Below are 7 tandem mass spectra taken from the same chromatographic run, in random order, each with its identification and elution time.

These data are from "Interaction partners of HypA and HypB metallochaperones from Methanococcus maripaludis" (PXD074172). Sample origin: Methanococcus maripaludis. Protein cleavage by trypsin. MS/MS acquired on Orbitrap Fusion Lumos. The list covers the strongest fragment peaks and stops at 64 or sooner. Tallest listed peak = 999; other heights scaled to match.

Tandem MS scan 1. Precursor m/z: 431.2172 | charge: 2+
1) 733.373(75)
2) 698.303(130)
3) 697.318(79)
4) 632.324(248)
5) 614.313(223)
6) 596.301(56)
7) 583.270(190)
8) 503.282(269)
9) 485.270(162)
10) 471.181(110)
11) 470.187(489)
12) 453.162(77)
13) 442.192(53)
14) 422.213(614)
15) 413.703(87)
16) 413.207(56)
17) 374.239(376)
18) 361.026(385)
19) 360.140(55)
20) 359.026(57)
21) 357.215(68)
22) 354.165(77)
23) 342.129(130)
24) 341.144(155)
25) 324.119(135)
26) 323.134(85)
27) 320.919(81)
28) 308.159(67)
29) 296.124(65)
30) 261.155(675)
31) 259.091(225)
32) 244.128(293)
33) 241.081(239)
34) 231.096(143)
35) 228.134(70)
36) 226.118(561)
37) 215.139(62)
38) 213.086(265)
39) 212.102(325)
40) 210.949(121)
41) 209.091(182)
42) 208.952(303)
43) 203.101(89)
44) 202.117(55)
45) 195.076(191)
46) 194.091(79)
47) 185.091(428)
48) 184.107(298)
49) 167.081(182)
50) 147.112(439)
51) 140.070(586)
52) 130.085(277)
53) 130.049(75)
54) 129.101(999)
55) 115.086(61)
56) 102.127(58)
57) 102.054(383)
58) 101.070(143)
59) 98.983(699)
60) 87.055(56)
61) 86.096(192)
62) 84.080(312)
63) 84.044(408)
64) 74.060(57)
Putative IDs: {"QTEELNK": "near certain"}
What each peak is: imm. T 74.06, imm. E-H2O 84.04, imm. K-NH3 84.08, imm. L/I 86.10, imm. N 87.06, a1 101.07, imm. E 102.05, y1-H2O 129.10, y1-NH3 130.09, y1 147.11, a2 202.12, int(TE-CO) 203.10, b2-H2O 212.10, b2-NH3 213.09, int(LN) 228.13, int(TE) 231.10, int(EE-H2O) 241.08, y2-NH3 244.13, int(EE) 259.09, y2 261.16, b3-H2O 341.14, b3-NH3 342.13, y3-NH3 357.22, int(TEE) 360.14, y3 374.24, precursor-H2O++ 422.21, b4-H2O 470.19, y4-H2O 485.27, y4 503.28, b5-H2O 583.27, y5-H2O 614.31, y5 632.32, b6-H2O 697.32, b6-NH3 698.30, y6 733.37
Retention time: 20.5 min

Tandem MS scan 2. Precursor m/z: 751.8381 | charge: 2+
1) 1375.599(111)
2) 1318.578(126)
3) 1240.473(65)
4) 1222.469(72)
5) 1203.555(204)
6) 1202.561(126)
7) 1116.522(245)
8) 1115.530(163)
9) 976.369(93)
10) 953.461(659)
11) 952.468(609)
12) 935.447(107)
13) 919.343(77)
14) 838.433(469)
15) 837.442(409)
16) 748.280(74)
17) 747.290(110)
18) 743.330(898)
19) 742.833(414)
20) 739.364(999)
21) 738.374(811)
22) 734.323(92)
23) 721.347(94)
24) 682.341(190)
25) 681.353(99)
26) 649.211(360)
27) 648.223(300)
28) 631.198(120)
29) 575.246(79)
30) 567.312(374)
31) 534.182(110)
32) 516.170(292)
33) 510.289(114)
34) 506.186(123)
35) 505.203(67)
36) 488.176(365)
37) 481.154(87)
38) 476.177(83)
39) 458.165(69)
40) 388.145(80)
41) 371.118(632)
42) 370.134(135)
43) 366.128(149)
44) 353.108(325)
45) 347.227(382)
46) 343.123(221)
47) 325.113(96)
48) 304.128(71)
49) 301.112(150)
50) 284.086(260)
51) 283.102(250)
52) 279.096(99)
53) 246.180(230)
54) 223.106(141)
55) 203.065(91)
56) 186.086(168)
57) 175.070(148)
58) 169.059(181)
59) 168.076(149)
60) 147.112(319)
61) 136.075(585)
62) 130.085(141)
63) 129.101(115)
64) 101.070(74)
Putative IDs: {"QGDSYDVGNGYTVK": "near certain"}
What each peak is: a1 101.07, y1-H2O 129.10, y1-NH3 130.09, imm. Y 136.08, y1 147.11, b2-H2O 168.08, b2-NH3 169.06, int(DS-CO) 175.07, b2 186.09, int(DS) 203.07, y2 246.18, int(YD) 279.10, b3-H2O 283.10, b3-NH3 284.09, b3 301.11, y3 347.23, int(DSY) 366.13, b4-H2O 370.13, b4-NH3 371.12, b4 388.15, int(DSYD) 481.15, y4 510.29, b5-NH3 534.18, y5 567.31, b6-H2O 648.22, b6-NH3 649.21, y6 681.35, y7-NH3 721.35, y7 738.37, precursor-H2O++ 742.83, precursor-NH3++ 743.33, b7-H2O 747.29, b7-NH3 748.28, y8 837.44, b9-NH3 919.34, y9-NH3 935.45, y9 952.47, y10 1115.53, y11 1202.56, b12-NH3 1240.47
Retention time: 35.9 min

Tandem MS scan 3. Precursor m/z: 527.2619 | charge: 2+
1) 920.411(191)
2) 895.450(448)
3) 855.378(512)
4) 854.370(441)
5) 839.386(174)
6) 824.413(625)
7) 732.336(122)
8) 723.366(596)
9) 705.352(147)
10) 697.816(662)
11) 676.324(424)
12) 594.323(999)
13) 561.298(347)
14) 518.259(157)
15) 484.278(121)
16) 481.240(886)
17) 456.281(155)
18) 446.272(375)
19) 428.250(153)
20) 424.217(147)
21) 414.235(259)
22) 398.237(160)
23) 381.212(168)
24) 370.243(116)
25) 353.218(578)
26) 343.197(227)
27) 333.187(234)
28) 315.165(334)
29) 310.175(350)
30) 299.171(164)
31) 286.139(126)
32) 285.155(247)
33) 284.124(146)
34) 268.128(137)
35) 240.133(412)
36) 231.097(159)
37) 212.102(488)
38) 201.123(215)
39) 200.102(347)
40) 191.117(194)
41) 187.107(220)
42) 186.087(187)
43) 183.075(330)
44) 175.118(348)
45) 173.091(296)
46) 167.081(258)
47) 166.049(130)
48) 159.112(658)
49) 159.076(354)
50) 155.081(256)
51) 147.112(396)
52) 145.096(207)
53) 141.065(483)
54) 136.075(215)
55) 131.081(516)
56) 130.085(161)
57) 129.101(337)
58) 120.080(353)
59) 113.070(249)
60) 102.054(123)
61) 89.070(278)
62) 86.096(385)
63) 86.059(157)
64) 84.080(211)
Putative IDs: {"GTATEIGNYK": "near certain"}
What each peak is: imm. K-NH3 84.08, imm. L/I 86.10, imm. E 102.05, y1-H2O 129.10, y1-NH3 130.09, a2 131.08, imm. Y 136.08, b2-H2O 141.07, y1 147.11, b2 159.08, b3-H2O 212.10, int(IGN) 285.16, y2 310.18, y3 424.22, y4 481.24, precursor-H2O++ 518.26, y5 594.32, y6-H2O 705.35, y6 723.37, y7 824.41, y8 895.45
Retention time: 30.7 min

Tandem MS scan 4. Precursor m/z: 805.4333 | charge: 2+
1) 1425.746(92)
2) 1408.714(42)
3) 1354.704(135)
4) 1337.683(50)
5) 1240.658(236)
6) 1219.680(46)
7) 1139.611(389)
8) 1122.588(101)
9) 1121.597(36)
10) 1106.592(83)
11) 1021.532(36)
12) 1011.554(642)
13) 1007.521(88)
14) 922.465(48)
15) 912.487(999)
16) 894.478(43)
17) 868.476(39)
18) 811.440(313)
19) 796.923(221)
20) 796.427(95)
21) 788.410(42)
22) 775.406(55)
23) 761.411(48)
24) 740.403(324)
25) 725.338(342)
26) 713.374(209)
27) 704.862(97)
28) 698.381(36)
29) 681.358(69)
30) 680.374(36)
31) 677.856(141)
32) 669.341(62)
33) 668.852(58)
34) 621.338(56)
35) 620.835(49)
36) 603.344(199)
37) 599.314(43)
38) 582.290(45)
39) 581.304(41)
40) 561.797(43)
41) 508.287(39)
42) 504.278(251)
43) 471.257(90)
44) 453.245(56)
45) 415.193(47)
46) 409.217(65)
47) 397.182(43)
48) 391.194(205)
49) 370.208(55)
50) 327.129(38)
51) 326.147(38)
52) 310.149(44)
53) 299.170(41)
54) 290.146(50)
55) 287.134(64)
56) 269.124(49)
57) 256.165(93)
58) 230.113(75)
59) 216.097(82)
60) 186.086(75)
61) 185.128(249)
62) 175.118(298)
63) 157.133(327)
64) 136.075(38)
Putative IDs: {"ALANTQVTAHVITDR": "near certain"}
What each peak is: a2 157.13, y1 175.12, b2 185.13, int(AN) 186.09, int(NT) 216.10, int(TQ) 230.11, b3 256.17, int(ANT-H2O) 269.12, int(ANT) 287.13, y2 290.15, int(LAN) 299.17, int(TAH) 310.15, b4 370.21, y3 391.19, int(VTAH) 409.22, int(ANTQ) 415.19, b5-H2O 453.25, b5 471.26, y4 504.28, y10-NH3++ 561.80, b6-H2O 581.30, b6-NH3 582.29, b6 599.31, y5 603.34, y11++ 620.84, y11++ iso1 621.34, y12-H2O++ 668.85, y12-NH3++ 669.34, y12++ 677.86, b7-H2O 680.37, b7-NH3 681.36, b7 698.38, y13-NH3++ 704.86, y13++ 713.37, y6 740.40, y14-NH3++ 761.41, precursor-H2O++ 796.43, precursor-NH3++ 796.92, y7 811.44, y8-H2O 894.48, y8 912.49, b10 1007.52, y9 1011.55, b11 1106.59, y10-H2O 1121.60, y10-NH3 1122.59, y10 1139.61, b12 1219.68, y11 1240.66, y12-NH3 1337.68, y12 1354.70, y13-NH3 1408.71, y13 1425.75
Retention time: 41.1 min

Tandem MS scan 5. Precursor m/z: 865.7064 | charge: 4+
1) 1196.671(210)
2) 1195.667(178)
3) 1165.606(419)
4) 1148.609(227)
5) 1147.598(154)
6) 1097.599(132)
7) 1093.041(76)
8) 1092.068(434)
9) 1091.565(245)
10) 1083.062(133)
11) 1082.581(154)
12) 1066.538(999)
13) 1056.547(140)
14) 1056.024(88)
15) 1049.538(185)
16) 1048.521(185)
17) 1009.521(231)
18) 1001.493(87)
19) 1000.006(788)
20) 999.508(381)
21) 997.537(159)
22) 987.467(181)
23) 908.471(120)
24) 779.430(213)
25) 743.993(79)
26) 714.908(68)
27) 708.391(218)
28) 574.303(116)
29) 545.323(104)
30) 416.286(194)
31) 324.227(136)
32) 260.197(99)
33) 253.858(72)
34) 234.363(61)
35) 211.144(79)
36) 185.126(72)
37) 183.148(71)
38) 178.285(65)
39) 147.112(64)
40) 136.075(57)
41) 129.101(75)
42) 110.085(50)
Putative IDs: {"IPLLGQEM(+15.99)VVVKLDTDDDLAIVGTEAYEGVIK": "near certain"}
What each peak is: y1-H2O 129.10, imm. Y 136.08, y1 147.11, a2 183.15, b2 211.14, y2 260.20, b3 324.23, y4 416.29, y5 545.32, y11-H2O++ 574.30, y6 708.39, y7 779.43, y8 908.47, b9 997.54, b18++ 999.51, b18++ iso1 1000.01, y9 1009.52, y10-H2O 1048.52, y10 1066.54, b20-NH3++ 1083.06, b20++ 1091.57, b20++ iso1 1092.07, y11-H2O 1147.60, y11 1165.61, b11 1195.67, b11 iso1 1196.67
Retention time: 121.4 min

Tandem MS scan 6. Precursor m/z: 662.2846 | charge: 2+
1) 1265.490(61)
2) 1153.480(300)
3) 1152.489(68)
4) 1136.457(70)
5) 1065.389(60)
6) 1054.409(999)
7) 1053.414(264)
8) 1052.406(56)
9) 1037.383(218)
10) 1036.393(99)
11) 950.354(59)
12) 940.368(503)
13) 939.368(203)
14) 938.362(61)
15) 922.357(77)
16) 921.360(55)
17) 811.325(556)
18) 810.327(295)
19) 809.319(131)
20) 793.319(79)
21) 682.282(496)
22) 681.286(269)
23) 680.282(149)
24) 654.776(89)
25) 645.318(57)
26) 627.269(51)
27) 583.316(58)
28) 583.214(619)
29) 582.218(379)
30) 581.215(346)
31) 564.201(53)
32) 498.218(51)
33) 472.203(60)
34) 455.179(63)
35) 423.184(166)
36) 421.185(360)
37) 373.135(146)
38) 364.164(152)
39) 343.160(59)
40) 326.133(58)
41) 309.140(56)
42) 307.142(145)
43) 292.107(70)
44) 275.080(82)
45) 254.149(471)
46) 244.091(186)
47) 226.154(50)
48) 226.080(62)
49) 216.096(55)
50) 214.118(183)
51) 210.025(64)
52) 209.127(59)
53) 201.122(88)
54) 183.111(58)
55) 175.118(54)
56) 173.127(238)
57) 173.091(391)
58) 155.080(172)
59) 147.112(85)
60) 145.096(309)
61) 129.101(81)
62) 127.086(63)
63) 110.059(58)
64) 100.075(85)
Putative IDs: {"ATVNEEVC(+57.02)GGC(+57.02)K": "near certain"}
What each peak is: y1-H2O 129.10, a2 145.10, y1 147.11, b2-H2O 155.08, b2 173.09, b3-H2O 254.15, int(C(+57.02)GG) 275.08, y2 307.14, int(VNE) 343.16, y3 364.16, int(NEE) 373.14, y4 421.19, int(VNEE) 472.20, b5-NH3 498.22, y5 581.22, y6 680.28, y7 809.32, y8 938.36, y9 1052.41
Retention time: 27.9 min

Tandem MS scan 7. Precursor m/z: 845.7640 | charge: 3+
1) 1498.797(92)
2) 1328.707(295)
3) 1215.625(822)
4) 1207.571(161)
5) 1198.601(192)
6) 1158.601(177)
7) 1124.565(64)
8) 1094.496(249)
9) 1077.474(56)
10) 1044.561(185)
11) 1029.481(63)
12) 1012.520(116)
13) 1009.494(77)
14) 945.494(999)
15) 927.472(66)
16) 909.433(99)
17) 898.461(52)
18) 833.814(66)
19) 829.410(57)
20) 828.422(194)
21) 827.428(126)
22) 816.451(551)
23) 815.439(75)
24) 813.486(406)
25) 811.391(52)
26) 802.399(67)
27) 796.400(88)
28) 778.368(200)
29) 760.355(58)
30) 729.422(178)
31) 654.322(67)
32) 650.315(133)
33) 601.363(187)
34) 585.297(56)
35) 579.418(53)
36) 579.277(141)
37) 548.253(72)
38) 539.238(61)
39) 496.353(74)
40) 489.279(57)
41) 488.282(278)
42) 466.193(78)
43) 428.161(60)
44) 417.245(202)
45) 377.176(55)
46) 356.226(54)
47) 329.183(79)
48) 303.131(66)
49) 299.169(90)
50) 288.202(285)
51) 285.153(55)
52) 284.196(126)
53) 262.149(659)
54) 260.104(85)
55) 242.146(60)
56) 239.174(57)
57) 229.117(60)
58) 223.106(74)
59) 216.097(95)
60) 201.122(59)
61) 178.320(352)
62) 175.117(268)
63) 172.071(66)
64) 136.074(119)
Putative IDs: {"YSSQLAQMQGLIGNVESQLAEIR": "near certain"}
What each peak is: imm. Y 136.07, int(GN) 172.07, y1 175.12, int(VE-CO) 201.12, int(SQ) 216.10, a2 223.11, int(VE) 229.12, int(QL) 242.15, int(QM) 260.10, int(GLI) 284.20, int(IGN) 285.15, y2 288.20, int(QGL) 299.17, y3 417.25, b4 466.19, y4 488.28, b5 579.28, y5 601.36, b6 650.32, y6 729.42, b7-H2O 760.36, b7 778.37, y7 816.45, y8-H2O 927.47, y8 945.49, y9 1044.56, b10-NH3 1077.47, b10 1094.50, y10 1158.60, y11-NH3 1198.60, b11 1207.57, y11 1215.63, y12 1328.71, y14 1498.80
Retention time: 94.0 min